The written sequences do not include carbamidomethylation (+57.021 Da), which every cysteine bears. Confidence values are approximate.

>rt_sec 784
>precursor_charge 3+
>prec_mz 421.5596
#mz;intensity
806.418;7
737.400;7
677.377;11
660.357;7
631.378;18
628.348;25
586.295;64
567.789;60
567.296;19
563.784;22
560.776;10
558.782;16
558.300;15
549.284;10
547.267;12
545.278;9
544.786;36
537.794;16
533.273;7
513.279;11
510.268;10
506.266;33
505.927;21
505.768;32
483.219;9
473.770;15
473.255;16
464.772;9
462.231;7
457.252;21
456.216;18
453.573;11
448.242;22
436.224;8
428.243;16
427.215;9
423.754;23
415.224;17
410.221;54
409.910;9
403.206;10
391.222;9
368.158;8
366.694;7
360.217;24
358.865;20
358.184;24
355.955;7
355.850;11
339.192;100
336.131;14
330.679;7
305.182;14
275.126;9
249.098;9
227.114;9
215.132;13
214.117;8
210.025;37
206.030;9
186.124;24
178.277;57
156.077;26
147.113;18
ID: SRNVEIRTCK
Assignment confidence: 99%
Precursor error: +0.7 ppm
Matched intensity: 28%
Cleavages seen: 6 of 9
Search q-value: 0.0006
Observed mass: 1261.657 Da
Stretches of unproven order: S1-R2, I6-R7, T8-C9
Peak assignments:
147.113,y(1)
227.114,b(2)-NH3
330.679,y(5)-NH3++
339.192,y(5)++
358.184,b(3)
428.243,b(7)++
457.252,b(4)
510.268,y(8)++
547.267,y(4)-NH3
558.300,a(5)
558.782,b(9)++
586.295,b(5)
660.357,y(5)-NH3
677.377,y(5)
806.418,y(6)

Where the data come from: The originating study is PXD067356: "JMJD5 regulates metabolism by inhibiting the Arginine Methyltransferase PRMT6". The study covers Homo sapiens and Mus musculus. Sample conditions: genotype: JMJD5 wild type. The digest was prepared with trypsin. Acquisition details: instrument Orbitrap Fusion Lumos, fragmentation HCD.